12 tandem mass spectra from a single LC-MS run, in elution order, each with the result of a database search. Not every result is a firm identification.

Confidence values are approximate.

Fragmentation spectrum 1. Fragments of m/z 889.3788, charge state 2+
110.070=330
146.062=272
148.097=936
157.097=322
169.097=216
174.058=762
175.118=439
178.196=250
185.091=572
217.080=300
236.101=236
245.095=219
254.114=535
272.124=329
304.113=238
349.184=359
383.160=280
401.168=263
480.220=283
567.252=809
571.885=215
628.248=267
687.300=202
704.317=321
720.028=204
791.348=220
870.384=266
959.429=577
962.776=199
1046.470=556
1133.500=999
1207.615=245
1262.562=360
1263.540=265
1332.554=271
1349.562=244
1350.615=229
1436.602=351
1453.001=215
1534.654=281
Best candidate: [Acetyl]-MAPSSESSAPSHSMSSR, probability 99%
Assigned peaks:
| m/z | ion |
|---|---|
| 110.070 | H immonium |
| 146.062 | a1 |
| 157.097 | internal PS-CO |
| 169.097 | internal AP |
| 174.058 | b1 |
| 175.118 | y1 |
| 185.091 | internal PS |
| 217.080 | internal SE |
| 245.095 | b2 |
| 254.114 | internal PSS-H2O |
| 272.124 | internal PSS |
| 304.113 | internal SSE |
| 349.184 | y3 |
| 401.168 | internal PSSE |
| 480.220 | y4 |
| 567.252 | y5 |
| 687.300 | y6-NH3 |
| 704.317 | y6 |
| 791.348 | y7 |
| 870.384 | y8-H2O |
| 959.429 | y9 |
| 1046.470 | y10 |
| 1133.500 | y11 |
| 1262.562 | y12 |
| 1332.554 | y13-NH3 |
| 1349.562 | y13 |
| 1436.602 | y14 |

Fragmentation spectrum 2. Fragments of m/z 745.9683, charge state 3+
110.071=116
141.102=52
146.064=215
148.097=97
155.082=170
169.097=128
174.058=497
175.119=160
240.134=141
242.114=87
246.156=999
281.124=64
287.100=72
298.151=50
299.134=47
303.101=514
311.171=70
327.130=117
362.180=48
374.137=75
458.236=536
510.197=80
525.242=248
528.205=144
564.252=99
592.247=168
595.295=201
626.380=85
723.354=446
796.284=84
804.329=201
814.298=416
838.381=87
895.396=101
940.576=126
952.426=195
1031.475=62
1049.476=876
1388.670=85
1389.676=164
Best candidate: [Acetyl]-MEAPGSGGGDGGGDPGGDGAHPDAR, probability 99%
Assigned peaks:
| m/z | ion |
|---|---|
| 110.071 | H immonium |
| 141.102 | internal AP-CO |
| 146.064 | a1 |
| 155.082 | internal PG |
| 169.097 | internal AP |
| 174.058 | b1 |
| 175.119 | y1 |
| 242.114 | internal PGS |
| 246.156 | y2 |
| 287.100 | internal GGGD |
| 298.151 | y5^2 |
| 299.134 | internal PGSG |
| 303.101 | b2 |
| 327.130 | internal GGDP |
| 362.180 | y7^2 |
| 374.137 | b3 |
| 458.236 | y4 |
| 510.197 | b5-H2O |
| 525.242 | y11^2 |
| 595.295 | y5 |
| 723.354 | y7 |
| 838.381 | y8 |
| 895.396 | y9 |
| 952.426 | y10 |
| 1031.475 | y11-H2O |
| 1049.476 | y11 |

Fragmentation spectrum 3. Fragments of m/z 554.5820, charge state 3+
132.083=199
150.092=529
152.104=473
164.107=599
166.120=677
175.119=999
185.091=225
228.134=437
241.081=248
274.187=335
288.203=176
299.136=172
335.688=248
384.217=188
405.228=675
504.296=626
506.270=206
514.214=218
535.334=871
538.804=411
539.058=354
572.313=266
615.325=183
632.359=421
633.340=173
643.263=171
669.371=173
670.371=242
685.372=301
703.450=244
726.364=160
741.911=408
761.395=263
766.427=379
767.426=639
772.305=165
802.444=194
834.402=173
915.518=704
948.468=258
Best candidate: SPEAEEEEEQVMVR, probability 99%
Assigned peaks:
| m/z | ion |
|---|---|
| 175.119 | y1 |
| 185.091 | b2 |
| 274.187 | y2 |
| 405.228 | y3 |
| 504.296 | y4 |
| 514.214 | b5 |
| 615.325 | y5-NH3 |
| 632.359 | y5 |
| 643.263 | b6 |
| 761.395 | y6 |
| 772.305 | b7 |

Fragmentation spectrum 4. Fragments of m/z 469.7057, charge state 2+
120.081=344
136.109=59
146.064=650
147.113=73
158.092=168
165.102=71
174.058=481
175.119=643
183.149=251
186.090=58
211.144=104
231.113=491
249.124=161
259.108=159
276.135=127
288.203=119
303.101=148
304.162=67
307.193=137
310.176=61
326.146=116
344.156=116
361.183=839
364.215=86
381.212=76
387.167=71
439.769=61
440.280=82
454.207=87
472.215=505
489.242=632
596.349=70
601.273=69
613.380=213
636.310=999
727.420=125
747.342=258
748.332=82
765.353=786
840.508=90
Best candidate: [Acetyl]-MEFQGER, probability 99%
Assigned peaks:
| m/z | ion |
|---|---|
| 120.081 | F immonium |
| 146.064 | a1 |
| 158.092 | y1-NH3 |
| 174.058 | b1 |
| 175.119 | y1 |
| 276.135 | internal FQ |
| 303.101 | b2 |
| 304.162 | y2 |
| 344.156 | y3-NH3 |
| 361.183 | y3 |
| 472.215 | y4-NH3 |
| 489.242 | y4 |
| 636.310 | y5 |
| 747.342 | y6-H2O |
| 748.332 | y6-NH3 |
| 765.353 | y6 |

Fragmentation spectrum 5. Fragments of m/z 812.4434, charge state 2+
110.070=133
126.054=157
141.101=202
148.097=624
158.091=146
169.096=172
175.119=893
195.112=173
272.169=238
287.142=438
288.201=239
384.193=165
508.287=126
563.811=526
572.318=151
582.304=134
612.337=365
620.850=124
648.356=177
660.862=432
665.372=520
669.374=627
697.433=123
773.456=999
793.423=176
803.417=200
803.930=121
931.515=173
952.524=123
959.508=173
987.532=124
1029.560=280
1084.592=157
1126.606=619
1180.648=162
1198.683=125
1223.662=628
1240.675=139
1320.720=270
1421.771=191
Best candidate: [Acetyl]-MLPPPPRQPPPQAR, probability 90%
Assigned peaks:
| m/z | ion |
|---|---|
| 158.091 | y1-NH3 |
| 175.119 | y1 |
| 195.112 | internal PP |
| 287.142 | b2 |
| 384.193 | b3 |
| 563.811 | y10-NH3^2 |
| 572.318 | y10^2 |
| 612.337 | y11-NH3^2 |
| 620.850 | y11^2 |
| 648.356 | y6-NH3 |
| 660.862 | y12-NH3^2 |
| 665.372 | y6 |
| 669.374 | y12^2 |
| 793.423 | y7 |
| 803.930 | p-NH3^2 |
| 931.515 | a8 |
| 959.508 | b8 |
| 1029.560 | y9-NH3 |
| 1126.606 | y10-NH3 |
| 1223.662 | y11-NH3 |
| 1240.675 | y11 |
| 1320.720 | y12-NH3 |

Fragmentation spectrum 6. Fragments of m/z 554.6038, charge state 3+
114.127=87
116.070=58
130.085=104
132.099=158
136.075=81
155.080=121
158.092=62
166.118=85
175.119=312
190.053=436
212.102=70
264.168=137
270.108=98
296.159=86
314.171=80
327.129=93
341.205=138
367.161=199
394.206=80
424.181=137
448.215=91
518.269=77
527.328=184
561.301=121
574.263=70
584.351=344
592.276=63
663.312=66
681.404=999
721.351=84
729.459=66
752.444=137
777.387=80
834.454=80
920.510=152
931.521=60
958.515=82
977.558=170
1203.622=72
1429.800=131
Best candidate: [Acetyl]-M[Oxidation]EPGPDGPAAPGPAAIR, probability 90%
Assigned peaks:
| m/z | ion |
|---|---|
| 155.080 | internal PG |
| 158.092 | y1-NH3 |
| 175.119 | y1 |
| 190.053 | b1 |
| 264.168 | y5^2 |
| 270.108 | internal GPD |
| 327.129 | internal GPDG |
| 341.205 | y7^2 |
| 367.161 | internal PGPD |
| 394.206 | internal PAAPG |
| 424.181 | internal PGPDG |
| 527.328 | y5 |
| 584.351 | y6 |
| 681.404 | y7 |
| 752.444 | y8 |
| 977.558 | y11 |

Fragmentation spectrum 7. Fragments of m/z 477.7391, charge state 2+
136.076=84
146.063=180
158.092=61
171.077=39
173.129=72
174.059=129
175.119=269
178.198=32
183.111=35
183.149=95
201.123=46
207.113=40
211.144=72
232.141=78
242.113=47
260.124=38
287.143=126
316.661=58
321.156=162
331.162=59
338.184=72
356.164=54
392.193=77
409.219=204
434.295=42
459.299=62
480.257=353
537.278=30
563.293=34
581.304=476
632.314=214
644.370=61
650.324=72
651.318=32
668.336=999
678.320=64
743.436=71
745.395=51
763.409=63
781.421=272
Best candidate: [Acetyl]-MLSTAAYR, probability 99%
Assigned peaks:
| m/z | ion |
|---|---|
| 136.076 | Y immonium |
| 146.063 | a1 |
| 158.092 | y1-NH3 |
| 173.129 | internal LS-CO |
| 174.059 | b1 |
| 175.119 | y1 |
| 183.111 | internal LS-H2O |
| 201.123 | internal LS |
| 242.113 | internal STA-H2O |
| 260.124 | internal STA |
| 287.143 | b2 |
| 321.156 | y2-NH3 |
| 331.162 | internal STAA |
| 338.184 | y2 |
| 356.164 | b3-H2O |
| 392.193 | y3-NH3 |
| 409.219 | y3 |
| 480.257 | y4 |
| 563.293 | y5-H2O |
| 581.304 | y5 |
| 650.324 | y6-H2O |
| 668.336 | y6 |
| 763.409 | y7-H2O |
| 781.421 | y7 |

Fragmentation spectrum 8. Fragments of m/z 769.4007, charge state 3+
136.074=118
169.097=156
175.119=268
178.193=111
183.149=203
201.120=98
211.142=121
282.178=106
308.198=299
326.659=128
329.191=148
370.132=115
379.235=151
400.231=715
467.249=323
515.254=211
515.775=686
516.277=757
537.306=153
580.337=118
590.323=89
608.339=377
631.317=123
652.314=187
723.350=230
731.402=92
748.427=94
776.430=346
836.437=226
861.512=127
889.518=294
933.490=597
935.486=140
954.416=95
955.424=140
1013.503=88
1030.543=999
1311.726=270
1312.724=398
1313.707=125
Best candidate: GDGGTPPIGTAAPALPPLAHDAPGR, probability 90%
Assigned peaks:
| m/z | ion |
|---|---|
| 169.097 | internal AP |
| 175.119 | y1 |
| 183.149 | internal PI-CO |
| 211.142 | internal PI |
| 308.198 | internal PPI |
| 326.659 | y6^2 |
| 329.191 | y3 |
| 370.132 | b5-H2O |
| 379.235 | internal PALP |
| 400.231 | y4 |
| 467.249 | y9^2 |
| 515.254 | y5 |
| 515.775 | y10^2 |
| 516.277 | y10^2 M+1 |
| 537.306 | internal PPIGTA |
| 631.317 | internal PPLAHD |
| 652.314 | y6 |
| 723.350 | y7 |
| 836.437 | y8 |
| 933.490 | y9 |
| 1030.543 | y10 |
| 1311.726 | y13 |
| 1312.724 | y13 M+1 |

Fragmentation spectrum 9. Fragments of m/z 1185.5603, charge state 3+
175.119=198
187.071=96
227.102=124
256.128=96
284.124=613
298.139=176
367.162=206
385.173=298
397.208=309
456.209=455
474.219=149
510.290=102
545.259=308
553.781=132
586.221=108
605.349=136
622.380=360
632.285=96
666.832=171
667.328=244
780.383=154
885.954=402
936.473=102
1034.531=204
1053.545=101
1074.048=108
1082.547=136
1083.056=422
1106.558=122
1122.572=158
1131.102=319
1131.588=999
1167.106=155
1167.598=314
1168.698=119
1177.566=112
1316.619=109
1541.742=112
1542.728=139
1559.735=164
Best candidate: [Acetyl]-ATTSAASDSAC[Carbamidomethyl]SAAPPPVGGAQAAAAVEEEEREVVR, probability 60%
Assigned peaks:
| m/z | ion |
|---|---|
| 175.119 | y1 |
| 298.139 | b3-H2O |
| 385.173 | b4-H2O |
| 456.209 | b5-H2O |
| 474.219 | b5 |
| 545.259 | b6 |
| 632.285 | b7 |
| 1074.048 | y21-NH3^2 |
| 1082.547 | y21^2 |
| 1122.572 | y22-NH3^2 |
| 1131.102 | y22^2 |
| 1316.619 | y26-H2O^2 |

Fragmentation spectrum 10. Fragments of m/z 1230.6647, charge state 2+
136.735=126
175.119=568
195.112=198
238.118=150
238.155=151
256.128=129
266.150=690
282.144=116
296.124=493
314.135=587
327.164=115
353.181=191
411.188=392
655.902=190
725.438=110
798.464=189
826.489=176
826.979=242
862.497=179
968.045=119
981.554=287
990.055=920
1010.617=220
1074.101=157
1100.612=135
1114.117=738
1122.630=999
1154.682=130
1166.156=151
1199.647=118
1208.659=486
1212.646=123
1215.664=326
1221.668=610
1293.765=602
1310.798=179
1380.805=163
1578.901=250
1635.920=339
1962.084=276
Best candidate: [Acetyl]-SSPPAPGTAGPTSPSVALTNLALRR, probability 90%
Assigned peaks:
| m/z | ion |
|---|---|
| 175.119 | y1 |
| 195.112 | internal PP |
| 238.118 | internal PGT-H2O |
| 256.128 | internal PGT |
| 266.150 | internal PPA |
| 282.144 | internal SPP |
| 296.124 | b3-H2O |
| 314.135 | b3 |
| 327.164 | internal APGT |
| 353.181 | internal SPPA |
| 411.188 | b4 |
| 655.902 | y12^2 |
| 725.438 | y6-NH3 |
| 798.464 | y15^2 |
| 826.489 | y7-NH3 |
| 826.979 | y16^2 |
| 862.497 | y17^2 |
| 981.554 | y20-NH3^2 |
| 990.055 | y20^2 |
| 1010.617 | y9-NH3 |
| 1074.101 | y22^2 |
| 1114.117 | y23-NH3^2 |
| 1122.630 | y23^2 |
| 1166.156 | y24^2 |
| 1221.668 | p-H2O^2 |
| 1293.765 | y12-NH3 |
| 1310.798 | y12 |
| 1380.805 | y13-NH3 |
| 1578.901 | y15-NH3 |
| 1635.920 | y16-NH3 |
| 1962.084 | y20-NH3 |

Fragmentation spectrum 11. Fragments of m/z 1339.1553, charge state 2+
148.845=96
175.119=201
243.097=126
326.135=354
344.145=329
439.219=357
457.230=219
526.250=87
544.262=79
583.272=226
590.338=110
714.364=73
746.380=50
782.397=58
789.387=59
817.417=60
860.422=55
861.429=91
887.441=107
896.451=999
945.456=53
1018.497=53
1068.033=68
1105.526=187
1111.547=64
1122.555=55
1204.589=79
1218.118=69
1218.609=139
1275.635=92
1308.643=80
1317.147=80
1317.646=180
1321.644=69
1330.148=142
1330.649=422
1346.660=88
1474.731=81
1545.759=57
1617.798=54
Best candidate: [Acetyl]-AETLSGLGDASAAGAAAVSSAASETGTRR, probability 90%
Assigned peaks:
| m/z | ion |
|---|---|
| 175.119 | y1 |
| 243.097 | b2 |
| 326.135 | b3-H2O |
| 344.145 | b3 |
| 439.219 | b4-H2O |
| 457.230 | b4 |
| 526.250 | b5-H2O |
| 544.262 | b5 |
| 583.272 | b6-H2O |
| 590.338 | y5 |
| 714.364 | b7 |
| 746.380 | y16^2 |
| 789.387 | y7-NH3 |
| 817.417 | y18^2 |
| 860.422 | y8-NH3 |
| 887.441 | y20-H2O^2 |
| 896.451 | y20^2 |
| 945.456 | y21-NH3^2 |
| 1018.497 | y10-NH3 |
| 1105.526 | y11-NH3 |
| 1122.555 | y11 |
| 1204.589 | y12-NH3 |
| 1218.118 | y27^2 |
| 1218.609 | y27^2 M+1 |
| 1275.635 | y13-NH3 |
| 1330.148 | p-H2O^2 |
| 1330.649 | p-NH3^2 |
| 1346.660 | y14-NH3 |
| 1474.731 | y16-NH3 |
| 1545.759 | y17-NH3 |

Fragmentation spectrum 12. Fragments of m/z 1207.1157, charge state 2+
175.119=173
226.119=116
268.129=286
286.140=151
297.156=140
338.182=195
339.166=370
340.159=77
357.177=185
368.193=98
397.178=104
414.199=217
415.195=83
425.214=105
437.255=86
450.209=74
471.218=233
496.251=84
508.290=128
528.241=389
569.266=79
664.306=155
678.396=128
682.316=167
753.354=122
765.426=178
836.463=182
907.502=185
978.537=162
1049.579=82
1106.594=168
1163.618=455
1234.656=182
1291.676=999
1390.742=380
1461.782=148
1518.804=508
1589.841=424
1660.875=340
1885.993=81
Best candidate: [Acetyl]-AATAGGGPGAAAGAVGAGGAAAASGLAVYR, probability 99%
Assigned peaks:
| m/z | ion |
|---|---|
| 175.119 | y1 |
| 226.119 | internal PGA |
| 268.129 | b3-H2O |
| 286.140 | b3 |
| 297.156 | internal PGAA |
| 338.182 | y2 |
| 339.166 | b4-H2O |
| 357.177 | b4 |
| 368.193 | internal PGAAA |
| 414.199 | b5 |
| 425.214 | internal PGAAAG |
| 437.255 | y3 |
| 471.218 | b6 |
| 508.290 | y4 |
| 528.241 | b7 |
| 664.306 | b9-H2O |
| 678.396 | y6 |
| 682.316 | b9 |
| 753.354 | b10 |
| 765.426 | y7 |
| 836.463 | y8 |
| 907.502 | y9 |
| 978.537 | y10 |
| 1049.579 | y11 |
| 1106.594 | y12 |
| 1163.618 | y13 |
| 1234.656 | y14 |
| 1291.676 | y15 |
| 1390.742 | y16 |
| 1461.782 | y17 |
| 1518.804 | y18 |
| 1589.841 | y19 |
| 1660.875 | y20 |
| 1885.993 | y23 |

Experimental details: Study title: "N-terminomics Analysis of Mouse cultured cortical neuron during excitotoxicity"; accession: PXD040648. The biological source of the sample is Mus musculus. Recorded for this sample: strain: C57BL/6; material: primary cortical neurons (embryonic, 7 days in vitro); medium: neurobasal medium with B27; extract: N-terminal peptide enrichment (TAILS); fraction: fraction 1. Digestion of the proteins employed trypsin. Which instrument and fragmentation? LTQ Orbitrap and HCD.